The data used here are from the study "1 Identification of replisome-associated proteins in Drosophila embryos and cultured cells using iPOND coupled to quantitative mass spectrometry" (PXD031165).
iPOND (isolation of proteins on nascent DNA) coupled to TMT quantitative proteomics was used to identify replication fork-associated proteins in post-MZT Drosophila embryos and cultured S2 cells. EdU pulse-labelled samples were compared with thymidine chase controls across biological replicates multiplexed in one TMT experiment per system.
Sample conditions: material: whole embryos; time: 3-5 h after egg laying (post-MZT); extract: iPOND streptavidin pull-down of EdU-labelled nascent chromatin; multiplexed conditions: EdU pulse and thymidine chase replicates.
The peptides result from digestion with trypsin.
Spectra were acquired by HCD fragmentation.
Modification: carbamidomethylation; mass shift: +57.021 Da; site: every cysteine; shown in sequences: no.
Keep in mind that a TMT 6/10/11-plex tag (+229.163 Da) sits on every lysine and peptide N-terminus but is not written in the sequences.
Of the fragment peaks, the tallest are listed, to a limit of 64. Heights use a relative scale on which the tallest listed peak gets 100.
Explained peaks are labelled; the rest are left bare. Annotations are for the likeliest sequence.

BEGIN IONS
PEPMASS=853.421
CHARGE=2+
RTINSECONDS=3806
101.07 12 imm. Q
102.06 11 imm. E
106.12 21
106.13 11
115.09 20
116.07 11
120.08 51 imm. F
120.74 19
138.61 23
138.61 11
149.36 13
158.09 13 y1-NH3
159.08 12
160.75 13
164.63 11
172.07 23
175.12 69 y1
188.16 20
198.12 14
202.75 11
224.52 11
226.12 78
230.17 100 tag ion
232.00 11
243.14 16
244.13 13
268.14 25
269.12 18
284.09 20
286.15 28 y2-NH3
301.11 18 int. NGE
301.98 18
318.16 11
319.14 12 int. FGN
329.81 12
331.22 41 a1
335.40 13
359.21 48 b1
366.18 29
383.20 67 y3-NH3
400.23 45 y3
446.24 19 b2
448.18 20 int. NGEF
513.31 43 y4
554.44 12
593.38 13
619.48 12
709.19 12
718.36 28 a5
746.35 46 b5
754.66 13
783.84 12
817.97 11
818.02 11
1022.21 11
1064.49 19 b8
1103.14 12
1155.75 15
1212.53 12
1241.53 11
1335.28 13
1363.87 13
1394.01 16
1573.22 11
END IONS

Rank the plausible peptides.
ESNGEFGNELPQR (99%)

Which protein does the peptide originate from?
FI06040p (CG11844-RB, B5RIY3), residues 151 to 163; the same sequence is also encoded elsewhere (other genes: 1).

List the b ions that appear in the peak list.
b1, b2, b5 and b8.

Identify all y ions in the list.
y1, y3 and y4.

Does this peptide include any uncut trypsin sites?
None were missed.